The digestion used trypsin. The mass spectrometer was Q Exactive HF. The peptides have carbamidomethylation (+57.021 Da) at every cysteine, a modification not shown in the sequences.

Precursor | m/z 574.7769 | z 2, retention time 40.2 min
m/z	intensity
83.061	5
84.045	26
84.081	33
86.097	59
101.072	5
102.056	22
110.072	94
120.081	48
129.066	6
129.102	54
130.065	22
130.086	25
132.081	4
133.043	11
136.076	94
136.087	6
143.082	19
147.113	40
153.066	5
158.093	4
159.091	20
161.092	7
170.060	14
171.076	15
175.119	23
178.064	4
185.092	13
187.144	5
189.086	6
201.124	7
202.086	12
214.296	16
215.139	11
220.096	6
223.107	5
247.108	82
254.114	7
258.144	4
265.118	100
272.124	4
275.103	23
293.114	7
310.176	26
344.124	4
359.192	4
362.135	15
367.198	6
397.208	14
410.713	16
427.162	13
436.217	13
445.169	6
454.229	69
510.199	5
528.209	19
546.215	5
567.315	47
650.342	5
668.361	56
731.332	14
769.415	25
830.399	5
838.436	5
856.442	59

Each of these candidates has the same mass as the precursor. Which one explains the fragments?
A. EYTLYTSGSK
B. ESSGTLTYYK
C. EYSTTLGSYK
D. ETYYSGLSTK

Best fit: C
Series b and y, matched ions: 3 for A, 2 for B, 9 for C and 1 for D.

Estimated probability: 0.99
Ions assigned:
265.118	a2
136.076	imm(Y)
454.229	y4
86.097	imm(L/I)
856.442	y8
668.361	y6
129.102	y1-H2O
567.315	y5
147.113	y1
84.081	imm(K-NH3)
84.045	imm(E-H2O)
310.176	y2
769.415	y7
130.086	y1-NH3
275.103	b2-H2O
102.056	a1
171.076	internal ST-H2O
362.135	b3-H2O
397.208	y3
436.217	y4-H2O
215.139	internal TL
293.114	b2
161.092	internal ST-CO
189.086	internal ST
187.144	internal TL-CO
838.436	y8-H2O
258.144	internal LGS
359.192	internal TLGS